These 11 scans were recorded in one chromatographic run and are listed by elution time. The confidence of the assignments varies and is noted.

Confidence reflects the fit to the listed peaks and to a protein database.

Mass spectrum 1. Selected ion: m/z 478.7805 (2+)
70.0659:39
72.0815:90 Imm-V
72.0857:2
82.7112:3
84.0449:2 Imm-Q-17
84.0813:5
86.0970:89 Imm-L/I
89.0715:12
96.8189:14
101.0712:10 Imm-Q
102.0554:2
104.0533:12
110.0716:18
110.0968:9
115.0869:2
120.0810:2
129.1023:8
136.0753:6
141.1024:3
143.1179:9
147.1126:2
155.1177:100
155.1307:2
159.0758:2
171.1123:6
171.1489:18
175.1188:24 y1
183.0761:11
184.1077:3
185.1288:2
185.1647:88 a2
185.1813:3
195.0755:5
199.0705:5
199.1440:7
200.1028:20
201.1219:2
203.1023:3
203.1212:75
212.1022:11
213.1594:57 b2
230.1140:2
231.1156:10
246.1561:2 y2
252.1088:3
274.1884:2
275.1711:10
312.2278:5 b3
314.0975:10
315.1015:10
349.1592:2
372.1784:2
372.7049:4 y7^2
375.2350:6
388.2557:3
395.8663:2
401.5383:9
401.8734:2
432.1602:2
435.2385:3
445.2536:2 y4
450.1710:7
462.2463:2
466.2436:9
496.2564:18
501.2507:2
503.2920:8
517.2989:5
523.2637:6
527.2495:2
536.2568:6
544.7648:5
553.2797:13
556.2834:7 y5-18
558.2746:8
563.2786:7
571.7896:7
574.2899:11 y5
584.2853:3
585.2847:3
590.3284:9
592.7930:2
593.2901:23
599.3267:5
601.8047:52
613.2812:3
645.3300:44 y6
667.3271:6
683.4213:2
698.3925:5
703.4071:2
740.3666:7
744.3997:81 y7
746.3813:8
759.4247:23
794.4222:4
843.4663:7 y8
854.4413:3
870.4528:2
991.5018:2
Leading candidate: IVVAT(fo)QAAR
Estimated confidence: good, 90%
Mods: formylation on T5; Calculated mass: 955.5451 Da

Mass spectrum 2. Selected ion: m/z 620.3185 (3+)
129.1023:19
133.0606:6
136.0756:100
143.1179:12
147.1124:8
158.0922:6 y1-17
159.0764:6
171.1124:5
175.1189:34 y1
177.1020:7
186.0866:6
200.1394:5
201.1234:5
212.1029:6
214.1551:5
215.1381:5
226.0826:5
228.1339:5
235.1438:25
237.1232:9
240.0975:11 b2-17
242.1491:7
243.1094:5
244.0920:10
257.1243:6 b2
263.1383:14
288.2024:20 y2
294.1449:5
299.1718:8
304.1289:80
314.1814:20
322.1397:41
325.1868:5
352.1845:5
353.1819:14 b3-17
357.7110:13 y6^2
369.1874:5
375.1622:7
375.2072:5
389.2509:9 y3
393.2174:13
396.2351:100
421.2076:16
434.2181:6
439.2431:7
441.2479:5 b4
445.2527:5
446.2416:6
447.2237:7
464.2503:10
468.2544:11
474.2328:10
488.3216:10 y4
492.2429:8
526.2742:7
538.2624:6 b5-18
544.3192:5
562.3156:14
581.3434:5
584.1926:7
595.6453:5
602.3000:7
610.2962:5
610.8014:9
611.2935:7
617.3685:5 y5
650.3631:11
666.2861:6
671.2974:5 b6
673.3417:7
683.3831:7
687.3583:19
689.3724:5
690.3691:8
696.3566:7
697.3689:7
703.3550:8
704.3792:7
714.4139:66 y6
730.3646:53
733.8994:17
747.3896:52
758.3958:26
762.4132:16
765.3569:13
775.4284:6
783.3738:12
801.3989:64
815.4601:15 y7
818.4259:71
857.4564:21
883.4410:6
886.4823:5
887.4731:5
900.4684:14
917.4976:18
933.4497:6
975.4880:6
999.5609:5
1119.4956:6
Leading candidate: QQLADDQNQTPEVTLR at M+3
Estimated confidence: good, 85%
Mods: none; Calculated mass: 1854.9072 Da

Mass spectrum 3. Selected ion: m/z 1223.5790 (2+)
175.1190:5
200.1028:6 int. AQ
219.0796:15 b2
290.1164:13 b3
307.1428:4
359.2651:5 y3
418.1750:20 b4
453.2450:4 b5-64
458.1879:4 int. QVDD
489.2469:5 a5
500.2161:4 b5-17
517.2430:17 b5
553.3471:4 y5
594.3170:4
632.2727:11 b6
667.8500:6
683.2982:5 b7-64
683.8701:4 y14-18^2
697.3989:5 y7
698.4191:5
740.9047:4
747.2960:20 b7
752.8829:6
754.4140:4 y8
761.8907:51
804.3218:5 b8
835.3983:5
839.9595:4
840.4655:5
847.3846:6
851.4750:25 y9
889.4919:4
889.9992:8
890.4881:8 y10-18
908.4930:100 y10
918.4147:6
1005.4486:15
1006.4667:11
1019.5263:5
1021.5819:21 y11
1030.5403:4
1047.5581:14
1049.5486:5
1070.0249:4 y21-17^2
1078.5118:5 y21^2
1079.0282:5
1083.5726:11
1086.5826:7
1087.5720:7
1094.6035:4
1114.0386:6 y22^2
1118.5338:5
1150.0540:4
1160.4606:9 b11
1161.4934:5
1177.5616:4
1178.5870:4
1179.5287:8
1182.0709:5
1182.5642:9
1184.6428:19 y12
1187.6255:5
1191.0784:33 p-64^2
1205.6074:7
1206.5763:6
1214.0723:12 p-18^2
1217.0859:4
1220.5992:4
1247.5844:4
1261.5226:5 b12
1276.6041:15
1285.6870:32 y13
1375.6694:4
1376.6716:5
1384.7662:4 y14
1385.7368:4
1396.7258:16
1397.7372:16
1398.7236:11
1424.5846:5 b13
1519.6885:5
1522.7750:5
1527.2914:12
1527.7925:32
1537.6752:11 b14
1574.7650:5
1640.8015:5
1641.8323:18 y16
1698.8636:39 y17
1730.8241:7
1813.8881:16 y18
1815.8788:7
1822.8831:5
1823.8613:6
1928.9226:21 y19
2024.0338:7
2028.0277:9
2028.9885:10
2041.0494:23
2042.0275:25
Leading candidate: M(ox)AAQVDDGPC(cam)VTYIGPGGSGHLVK at M+1
Estimated confidence: firm, 99%
Mods: oxidation on M1 and carbamidomethylation on C10; Calculated mass: 2444.1464 Da

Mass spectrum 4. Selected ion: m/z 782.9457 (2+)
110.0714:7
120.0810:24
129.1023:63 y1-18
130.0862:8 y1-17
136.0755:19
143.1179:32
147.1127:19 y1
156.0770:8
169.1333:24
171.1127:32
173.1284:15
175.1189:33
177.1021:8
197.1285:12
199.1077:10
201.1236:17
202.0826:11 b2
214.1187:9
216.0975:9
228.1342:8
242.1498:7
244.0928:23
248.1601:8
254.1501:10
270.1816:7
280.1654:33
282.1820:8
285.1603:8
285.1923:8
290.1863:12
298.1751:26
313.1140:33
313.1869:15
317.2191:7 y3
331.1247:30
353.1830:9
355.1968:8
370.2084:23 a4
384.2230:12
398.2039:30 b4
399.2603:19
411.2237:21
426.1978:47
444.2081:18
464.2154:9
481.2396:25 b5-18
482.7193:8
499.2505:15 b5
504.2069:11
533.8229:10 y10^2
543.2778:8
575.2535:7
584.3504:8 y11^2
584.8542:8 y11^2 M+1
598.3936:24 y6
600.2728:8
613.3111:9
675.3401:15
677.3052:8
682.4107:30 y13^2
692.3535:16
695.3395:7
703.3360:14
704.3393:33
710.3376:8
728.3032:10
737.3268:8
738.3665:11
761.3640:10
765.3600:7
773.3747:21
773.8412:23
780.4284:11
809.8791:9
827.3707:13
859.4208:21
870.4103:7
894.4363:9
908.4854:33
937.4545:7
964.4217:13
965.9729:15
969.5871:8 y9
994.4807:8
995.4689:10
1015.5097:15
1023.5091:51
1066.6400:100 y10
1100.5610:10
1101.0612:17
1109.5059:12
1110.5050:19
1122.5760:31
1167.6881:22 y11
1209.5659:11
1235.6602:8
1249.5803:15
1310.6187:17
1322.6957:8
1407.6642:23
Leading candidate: (cam)-SGPVTPWGKPALGLK
Estimated confidence: fair, 65%

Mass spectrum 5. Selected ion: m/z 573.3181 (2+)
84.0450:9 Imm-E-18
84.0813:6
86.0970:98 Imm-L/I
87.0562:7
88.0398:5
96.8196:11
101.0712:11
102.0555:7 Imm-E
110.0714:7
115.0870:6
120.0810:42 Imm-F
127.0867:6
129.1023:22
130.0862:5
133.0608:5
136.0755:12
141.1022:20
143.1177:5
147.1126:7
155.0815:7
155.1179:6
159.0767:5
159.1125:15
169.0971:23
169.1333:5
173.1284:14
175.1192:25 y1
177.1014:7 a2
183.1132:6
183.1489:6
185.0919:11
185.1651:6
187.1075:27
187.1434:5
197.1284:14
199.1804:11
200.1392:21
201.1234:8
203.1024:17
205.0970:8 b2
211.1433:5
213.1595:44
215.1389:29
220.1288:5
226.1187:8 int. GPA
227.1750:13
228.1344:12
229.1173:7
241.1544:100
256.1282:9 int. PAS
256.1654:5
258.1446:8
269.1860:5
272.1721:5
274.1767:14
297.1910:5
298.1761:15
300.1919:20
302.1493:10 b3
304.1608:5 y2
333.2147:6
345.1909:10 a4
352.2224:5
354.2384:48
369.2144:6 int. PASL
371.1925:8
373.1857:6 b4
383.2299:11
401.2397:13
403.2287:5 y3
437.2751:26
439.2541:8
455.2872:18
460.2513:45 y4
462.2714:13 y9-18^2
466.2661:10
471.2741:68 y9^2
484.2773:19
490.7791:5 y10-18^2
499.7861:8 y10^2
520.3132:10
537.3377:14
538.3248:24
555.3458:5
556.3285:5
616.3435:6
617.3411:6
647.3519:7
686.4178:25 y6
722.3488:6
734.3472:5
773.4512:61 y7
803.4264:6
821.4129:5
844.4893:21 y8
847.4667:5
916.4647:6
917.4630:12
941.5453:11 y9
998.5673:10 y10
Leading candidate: FGPASLLGVER
Estimated confidence: firm, 99%
Mods: none; Calculated mass: 1144.6241 Da

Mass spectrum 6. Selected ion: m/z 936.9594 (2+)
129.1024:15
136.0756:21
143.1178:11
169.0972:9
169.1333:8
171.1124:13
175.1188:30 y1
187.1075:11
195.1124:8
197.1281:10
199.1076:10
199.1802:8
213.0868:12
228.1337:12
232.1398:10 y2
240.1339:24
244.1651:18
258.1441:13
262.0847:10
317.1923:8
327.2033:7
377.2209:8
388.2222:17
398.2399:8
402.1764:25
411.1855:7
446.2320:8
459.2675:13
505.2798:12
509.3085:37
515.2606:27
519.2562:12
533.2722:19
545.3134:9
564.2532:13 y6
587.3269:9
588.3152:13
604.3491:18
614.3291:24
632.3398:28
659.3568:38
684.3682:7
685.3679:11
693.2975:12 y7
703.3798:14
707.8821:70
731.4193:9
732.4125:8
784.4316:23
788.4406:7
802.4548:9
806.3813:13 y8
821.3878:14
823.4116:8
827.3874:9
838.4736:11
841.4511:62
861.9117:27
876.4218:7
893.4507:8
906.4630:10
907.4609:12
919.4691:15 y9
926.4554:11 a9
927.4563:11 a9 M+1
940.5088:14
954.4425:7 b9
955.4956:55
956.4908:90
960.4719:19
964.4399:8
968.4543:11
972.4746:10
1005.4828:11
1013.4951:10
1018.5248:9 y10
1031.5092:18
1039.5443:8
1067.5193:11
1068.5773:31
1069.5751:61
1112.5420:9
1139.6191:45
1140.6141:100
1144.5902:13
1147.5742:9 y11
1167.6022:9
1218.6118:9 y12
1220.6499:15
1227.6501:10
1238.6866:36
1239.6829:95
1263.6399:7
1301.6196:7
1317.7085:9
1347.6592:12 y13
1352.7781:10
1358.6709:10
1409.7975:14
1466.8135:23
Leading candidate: (cam)-GNPTVEAEVLLEGGAM(ox)GR
Estimated confidence: tentative, 40%

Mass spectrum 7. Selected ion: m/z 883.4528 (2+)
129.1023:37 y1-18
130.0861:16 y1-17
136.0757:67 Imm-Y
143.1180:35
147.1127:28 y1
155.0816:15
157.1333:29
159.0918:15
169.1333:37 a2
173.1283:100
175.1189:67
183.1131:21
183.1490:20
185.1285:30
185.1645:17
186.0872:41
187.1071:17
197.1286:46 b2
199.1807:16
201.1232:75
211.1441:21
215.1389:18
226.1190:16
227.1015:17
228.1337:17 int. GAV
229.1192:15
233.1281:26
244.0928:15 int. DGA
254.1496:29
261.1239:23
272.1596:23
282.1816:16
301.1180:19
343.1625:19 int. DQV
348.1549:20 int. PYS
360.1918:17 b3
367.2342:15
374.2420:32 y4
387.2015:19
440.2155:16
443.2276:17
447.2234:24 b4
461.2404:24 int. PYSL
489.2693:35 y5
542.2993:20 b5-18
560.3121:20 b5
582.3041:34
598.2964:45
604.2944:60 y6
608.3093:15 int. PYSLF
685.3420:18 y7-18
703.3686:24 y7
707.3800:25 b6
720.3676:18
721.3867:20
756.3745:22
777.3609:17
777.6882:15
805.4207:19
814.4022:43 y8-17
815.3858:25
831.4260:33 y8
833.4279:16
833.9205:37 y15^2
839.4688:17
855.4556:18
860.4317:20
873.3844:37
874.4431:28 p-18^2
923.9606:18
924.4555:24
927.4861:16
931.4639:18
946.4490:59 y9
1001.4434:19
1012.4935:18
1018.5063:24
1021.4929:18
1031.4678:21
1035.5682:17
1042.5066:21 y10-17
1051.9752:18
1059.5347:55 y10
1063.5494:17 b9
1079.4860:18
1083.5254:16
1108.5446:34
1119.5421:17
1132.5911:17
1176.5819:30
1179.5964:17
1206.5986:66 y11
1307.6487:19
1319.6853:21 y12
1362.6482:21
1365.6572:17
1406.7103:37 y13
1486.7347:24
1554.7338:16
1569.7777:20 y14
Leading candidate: VPYSLFLDQVN(deam)DGAVK
Estimated confidence: firm, 99%
Mods: deamidation on N11; Calculated mass: 1764.8934 Da

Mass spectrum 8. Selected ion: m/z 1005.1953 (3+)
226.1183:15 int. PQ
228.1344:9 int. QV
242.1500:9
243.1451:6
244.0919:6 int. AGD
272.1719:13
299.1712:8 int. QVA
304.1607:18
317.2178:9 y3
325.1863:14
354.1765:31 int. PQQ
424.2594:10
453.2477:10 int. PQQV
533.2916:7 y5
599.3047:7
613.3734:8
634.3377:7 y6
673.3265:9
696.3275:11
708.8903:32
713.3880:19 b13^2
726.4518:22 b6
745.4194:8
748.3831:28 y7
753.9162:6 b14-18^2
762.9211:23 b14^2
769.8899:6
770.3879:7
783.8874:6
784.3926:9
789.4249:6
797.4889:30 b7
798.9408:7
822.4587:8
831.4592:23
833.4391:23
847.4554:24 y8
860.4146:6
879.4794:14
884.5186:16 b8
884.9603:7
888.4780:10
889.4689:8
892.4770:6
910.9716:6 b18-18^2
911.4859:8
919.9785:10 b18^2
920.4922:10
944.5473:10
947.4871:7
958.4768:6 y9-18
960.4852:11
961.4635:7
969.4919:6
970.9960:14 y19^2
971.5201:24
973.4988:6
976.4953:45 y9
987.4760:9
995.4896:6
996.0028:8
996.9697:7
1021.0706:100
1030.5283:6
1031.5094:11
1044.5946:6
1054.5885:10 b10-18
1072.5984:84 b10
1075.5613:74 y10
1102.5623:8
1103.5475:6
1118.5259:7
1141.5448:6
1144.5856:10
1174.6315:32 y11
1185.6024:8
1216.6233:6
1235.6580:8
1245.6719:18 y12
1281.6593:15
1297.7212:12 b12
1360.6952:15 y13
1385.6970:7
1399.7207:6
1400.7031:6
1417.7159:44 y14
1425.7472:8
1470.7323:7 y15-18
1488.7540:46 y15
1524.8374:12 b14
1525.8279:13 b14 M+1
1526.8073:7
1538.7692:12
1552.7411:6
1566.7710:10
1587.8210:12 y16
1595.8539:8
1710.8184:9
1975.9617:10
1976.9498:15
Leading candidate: RLETLLASSTPQQVAGDAVVEVNTTDGIK at M+1
Estimated confidence: good, 90%
Mods: none; Calculated mass: 3011.5775 Da

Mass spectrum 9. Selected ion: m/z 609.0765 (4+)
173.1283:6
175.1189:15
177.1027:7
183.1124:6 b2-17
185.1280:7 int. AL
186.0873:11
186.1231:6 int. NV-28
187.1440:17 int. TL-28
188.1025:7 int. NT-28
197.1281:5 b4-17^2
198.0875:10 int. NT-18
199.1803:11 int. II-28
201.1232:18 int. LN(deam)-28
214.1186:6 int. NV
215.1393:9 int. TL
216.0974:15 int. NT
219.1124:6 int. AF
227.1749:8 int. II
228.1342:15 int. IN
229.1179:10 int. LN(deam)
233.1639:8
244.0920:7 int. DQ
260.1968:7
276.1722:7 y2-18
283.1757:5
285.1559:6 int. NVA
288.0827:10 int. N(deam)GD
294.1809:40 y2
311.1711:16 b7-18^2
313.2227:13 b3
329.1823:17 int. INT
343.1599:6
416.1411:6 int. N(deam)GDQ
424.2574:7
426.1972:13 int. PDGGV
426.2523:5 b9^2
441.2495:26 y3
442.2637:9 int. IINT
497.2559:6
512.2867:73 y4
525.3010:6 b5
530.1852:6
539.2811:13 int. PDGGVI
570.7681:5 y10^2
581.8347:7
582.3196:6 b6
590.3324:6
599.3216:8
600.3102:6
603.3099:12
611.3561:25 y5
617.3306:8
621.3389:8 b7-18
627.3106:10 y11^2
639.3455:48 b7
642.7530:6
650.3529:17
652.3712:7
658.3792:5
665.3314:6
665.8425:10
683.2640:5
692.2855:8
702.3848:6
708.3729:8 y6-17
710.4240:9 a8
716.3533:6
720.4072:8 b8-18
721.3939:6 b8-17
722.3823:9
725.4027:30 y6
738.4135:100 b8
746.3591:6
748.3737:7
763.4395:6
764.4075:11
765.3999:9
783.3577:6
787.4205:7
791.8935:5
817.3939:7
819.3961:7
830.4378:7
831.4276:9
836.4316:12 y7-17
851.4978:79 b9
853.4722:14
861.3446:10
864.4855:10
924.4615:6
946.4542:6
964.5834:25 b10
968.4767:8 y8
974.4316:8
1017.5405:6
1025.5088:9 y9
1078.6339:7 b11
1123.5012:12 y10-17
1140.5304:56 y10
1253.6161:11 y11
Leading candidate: KALPDGGVIINTLN(deam)GDQNVAFFK at M+1
Estimated confidence: good, 90%
Mods: deamidation on N14; Calculated mass: 2431.2747 Da

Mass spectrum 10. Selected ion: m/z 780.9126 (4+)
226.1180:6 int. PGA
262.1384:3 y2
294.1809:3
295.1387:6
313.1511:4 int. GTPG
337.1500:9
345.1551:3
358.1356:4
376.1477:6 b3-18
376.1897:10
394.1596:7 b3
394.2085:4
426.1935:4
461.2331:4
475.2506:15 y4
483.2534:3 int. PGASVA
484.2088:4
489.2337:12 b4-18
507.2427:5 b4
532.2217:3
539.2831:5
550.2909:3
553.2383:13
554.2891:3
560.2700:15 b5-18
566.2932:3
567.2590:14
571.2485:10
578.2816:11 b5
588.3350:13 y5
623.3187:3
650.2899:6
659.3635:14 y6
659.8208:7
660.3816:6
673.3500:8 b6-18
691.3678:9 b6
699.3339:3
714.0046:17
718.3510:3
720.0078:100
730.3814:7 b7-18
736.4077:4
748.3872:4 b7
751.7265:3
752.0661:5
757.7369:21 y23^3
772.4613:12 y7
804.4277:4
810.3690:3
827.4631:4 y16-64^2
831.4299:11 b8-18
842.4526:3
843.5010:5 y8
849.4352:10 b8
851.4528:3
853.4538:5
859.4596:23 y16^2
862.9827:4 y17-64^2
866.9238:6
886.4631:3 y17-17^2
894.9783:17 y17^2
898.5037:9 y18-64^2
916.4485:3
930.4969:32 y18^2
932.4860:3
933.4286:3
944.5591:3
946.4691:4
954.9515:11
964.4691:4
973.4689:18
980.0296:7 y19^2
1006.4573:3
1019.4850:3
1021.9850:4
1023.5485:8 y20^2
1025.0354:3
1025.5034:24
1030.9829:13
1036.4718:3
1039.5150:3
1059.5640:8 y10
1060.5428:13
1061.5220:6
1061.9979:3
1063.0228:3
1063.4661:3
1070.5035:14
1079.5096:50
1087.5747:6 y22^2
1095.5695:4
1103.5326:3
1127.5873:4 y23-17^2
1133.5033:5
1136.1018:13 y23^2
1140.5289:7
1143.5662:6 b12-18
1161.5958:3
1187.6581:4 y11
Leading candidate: ETYLALGTPGASVAAGVNLM(ox)KDTALAIVNDK at M+1
Estimated confidence: firm, 99%
Mods: oxidation on M20; Calculated mass: 3118.6220 Da

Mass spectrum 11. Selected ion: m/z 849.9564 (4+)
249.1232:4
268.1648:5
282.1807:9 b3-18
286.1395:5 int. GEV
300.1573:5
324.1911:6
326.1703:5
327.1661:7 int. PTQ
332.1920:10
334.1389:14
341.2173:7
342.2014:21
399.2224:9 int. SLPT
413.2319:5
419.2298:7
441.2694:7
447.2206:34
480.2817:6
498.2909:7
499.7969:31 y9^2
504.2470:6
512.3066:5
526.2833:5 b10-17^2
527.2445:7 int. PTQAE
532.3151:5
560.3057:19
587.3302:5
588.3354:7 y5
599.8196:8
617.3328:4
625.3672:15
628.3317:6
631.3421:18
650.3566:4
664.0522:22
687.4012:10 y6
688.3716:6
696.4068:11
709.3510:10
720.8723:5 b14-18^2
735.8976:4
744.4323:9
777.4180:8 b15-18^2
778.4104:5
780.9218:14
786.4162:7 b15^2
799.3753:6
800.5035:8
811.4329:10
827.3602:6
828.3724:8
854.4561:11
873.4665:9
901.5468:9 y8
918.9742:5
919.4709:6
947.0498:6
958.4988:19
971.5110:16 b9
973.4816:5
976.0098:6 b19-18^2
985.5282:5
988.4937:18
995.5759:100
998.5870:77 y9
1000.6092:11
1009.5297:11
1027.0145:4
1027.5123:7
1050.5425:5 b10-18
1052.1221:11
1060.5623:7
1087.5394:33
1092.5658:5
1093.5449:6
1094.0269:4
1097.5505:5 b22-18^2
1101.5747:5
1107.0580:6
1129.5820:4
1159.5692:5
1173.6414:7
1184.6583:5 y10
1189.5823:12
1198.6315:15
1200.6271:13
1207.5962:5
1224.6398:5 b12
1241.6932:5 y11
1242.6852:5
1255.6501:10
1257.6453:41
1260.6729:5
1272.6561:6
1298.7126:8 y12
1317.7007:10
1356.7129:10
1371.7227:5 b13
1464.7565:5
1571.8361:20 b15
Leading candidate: VTVTGEVERPGVFSLPTQAEGGWPTLVDVVQK at M+1
Estimated confidence: good, 85%
Mods: none; Calculated mass: 3394.7773 Da

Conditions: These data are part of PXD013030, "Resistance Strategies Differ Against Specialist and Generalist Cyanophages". The sample: organism: Synechococcus; treatment: uninfected. Peptides were generated by digestion with trypsin. For these measurements the instrument was Q Exactive and fragmentation was done by HCD.